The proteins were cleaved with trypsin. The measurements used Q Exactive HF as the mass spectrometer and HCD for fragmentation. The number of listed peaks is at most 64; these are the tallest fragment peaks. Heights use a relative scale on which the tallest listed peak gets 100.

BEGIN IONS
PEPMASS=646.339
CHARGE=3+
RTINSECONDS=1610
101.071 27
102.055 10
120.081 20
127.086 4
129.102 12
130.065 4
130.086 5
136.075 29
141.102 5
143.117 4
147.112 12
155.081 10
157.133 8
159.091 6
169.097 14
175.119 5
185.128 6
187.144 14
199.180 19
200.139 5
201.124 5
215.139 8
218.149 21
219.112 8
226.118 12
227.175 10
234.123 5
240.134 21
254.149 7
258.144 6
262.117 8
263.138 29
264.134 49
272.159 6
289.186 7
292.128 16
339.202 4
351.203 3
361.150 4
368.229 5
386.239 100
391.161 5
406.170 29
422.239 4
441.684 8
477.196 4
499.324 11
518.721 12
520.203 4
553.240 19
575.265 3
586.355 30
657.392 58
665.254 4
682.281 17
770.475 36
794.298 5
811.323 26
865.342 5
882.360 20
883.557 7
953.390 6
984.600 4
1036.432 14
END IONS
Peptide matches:
1. [Carbamidomethyl]-AYNFEEAATLLASLPAAK (prob. 70%)
Peaks accounted for:
386.239	y4
657.392	y7
264.134	a2
770.475	y8
586.355	y6
136.075	imm(Y)
406.170	b3
101.071	a1
811.323	b6
218.149	y2
240.134	int(PAA)
882.360	b7
120.081	imm(F)
199.180	int(LL-CO)
553.240	b4
682.281	b5
292.128	b2
169.097	int(PA)
1036.432	b9-H2O
187.144	int(TL-CO)
147.112	y1
129.102	y1-H2O
499.324	y5
102.055	imm(E)
227.175	int(LL)
262.117	int(NF)
215.139	int(TL)
157.133	int(LA-CO)
289.186	y3
883.557	y9
185.128	int(LA)
953.390	b8
272.159	y3-NH3
368.229	y4-H2O
200.139	y2-H2O
141.102	int(PA-CO)
391.161	int(NFE)
234.123	int(NF-CO)
130.086	y1-NH3
794.298	b6-NH3
865.342	b7-NH3
201.124	y2-NH3
520.203	int(NFEE)
477.196	int(FEEA)
984.600	y10
665.254	b5-NH3